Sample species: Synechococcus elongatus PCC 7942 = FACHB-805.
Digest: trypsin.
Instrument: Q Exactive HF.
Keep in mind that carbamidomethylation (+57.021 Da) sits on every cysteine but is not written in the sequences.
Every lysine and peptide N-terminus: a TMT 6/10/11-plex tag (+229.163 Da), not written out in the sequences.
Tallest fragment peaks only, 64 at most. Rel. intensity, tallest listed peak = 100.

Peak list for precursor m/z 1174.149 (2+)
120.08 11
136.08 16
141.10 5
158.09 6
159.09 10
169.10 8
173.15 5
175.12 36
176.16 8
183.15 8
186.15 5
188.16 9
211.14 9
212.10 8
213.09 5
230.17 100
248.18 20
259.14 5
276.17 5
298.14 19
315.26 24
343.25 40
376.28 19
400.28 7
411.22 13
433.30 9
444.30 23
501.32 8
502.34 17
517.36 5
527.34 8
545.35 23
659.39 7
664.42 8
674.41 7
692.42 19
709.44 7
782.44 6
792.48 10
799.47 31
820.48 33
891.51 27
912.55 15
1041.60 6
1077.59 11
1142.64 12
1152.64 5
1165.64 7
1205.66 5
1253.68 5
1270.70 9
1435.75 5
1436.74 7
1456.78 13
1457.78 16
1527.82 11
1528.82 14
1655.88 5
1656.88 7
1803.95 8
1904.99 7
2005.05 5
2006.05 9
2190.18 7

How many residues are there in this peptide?
18 residues in total.

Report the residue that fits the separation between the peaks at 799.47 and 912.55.
The step is 113.08; leucine or isoleucine (L/I) has residue mass 113.08 and matches it.

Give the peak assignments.
| m/z | ion |
|---|---|
| 175.12 | y1 |
| 276.17 | y2 |
| 502.34 | y4 |
| 799.47 | y7 |
| 912.55 | y8 |
| 1041.60 | y9 |
| 1142.64 | y10 |
| 1270.70 | y11 |
| 1456.78 | y12 |
| 1527.82 | y13 |
| 1655.88 | y14 |
| 2005.05 | y17 |
| 343.25 | b1 |
| 444.30 | b2 |
| 545.35 | b3 |
| 692.42 | b4 |
| 820.48 | b5 |
| 891.51 | b6 |
| 1077.59 | b7 |
| 1205.66 | b8 |
| 1435.75 | b10 |
| 158.09 | y1-NH3 |
| 259.14 | y2-NH3 |
| 782.44 | y7-NH3 |
| 1253.68 | y11-NH3 |
| 527.34 | b3-H2O |
| 674.41 | b4-H2O |
| 315.26 | a1 |
| 517.36 | a3 |
| 664.42 | a4 |
| 792.48 | a5 |
| 1165.64 | precursor-NH3++ |
| 141.10 | PA-CO internal |
| 169.10 | PA internal |
| 183.15 | IP-CO internal |
| 211.14 | IP internal |
| 298.14 | PAE internal |
| 411.22 | EIPA internal |
| 120.08 | immonium F |
| 159.09 | immonium W |
| 230.17 | whole tag |
| 1436.74 | b10 iso1 |
| 1457.78 | y12 iso1 |
| 1528.82 | y13 iso1 |
| 1656.88 | y14 iso1 |
| 2006.05 | y17 iso1 |

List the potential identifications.
1. LTTFQAWQTEIPAELLTR | 99%

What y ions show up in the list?
y1, y2, y4, y7, y8, y9, y10, y11, y12, y13, y14 and y17.

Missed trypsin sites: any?
No, none.